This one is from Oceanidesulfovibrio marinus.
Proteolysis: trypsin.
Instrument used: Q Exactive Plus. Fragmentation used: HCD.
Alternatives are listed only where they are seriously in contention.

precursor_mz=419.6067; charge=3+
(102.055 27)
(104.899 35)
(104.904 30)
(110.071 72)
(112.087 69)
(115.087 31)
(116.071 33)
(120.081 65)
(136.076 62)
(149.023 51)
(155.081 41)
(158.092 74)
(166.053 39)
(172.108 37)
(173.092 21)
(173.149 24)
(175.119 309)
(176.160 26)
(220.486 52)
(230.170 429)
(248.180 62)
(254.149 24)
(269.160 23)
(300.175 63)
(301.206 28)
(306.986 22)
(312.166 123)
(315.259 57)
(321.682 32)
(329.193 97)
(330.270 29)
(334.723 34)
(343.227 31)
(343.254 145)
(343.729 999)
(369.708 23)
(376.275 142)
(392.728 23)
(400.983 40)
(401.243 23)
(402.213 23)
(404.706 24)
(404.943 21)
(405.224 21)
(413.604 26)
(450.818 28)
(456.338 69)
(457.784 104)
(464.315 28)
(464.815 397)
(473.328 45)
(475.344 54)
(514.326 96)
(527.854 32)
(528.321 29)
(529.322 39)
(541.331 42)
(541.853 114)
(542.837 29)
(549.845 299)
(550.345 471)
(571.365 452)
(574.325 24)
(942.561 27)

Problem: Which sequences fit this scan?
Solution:
1. [TMT6plex]-ILDK[TMT6plex]PGR 99%

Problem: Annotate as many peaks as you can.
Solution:
imm(R-NH3): 112.087
internal-PG: 155.081
y1-NH3: 158.092
y1: 175.119
intact tag: 230.170
y3-NH3: 312.166
a1: 315.259
y3: 329.193
b1: 343.254
y4²⁺: 343.729
y5-NH3²⁺: 392.728
y5²⁺: 401.243
precursor-H2O³⁺: 413.604
b2: 456.338
y6²⁺: 457.784
b4²⁺: 464.815
b6²⁺: 541.853
b3: 571.365

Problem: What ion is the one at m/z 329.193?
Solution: m/z 329.193, ion y3, the last 3 residues (PGR), charge 1+.